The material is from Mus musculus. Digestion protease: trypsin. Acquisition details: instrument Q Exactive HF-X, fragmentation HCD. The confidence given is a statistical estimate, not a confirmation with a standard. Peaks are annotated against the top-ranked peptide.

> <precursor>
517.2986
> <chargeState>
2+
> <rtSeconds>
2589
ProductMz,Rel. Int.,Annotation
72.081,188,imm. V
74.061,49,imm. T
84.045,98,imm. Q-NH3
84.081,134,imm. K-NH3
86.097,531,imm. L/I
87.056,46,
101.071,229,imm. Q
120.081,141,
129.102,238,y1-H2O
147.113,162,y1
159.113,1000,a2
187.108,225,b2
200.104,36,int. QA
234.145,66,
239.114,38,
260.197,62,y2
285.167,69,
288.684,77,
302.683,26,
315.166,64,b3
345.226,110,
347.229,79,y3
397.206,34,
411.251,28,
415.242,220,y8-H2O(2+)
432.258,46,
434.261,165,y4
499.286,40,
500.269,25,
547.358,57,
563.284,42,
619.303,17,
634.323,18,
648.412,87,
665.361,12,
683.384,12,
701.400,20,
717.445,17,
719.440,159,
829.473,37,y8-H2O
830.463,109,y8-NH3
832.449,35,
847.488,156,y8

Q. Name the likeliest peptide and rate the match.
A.
#1 SVQATLSSLK, probability 99%

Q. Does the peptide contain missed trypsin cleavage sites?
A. The peptide contains none.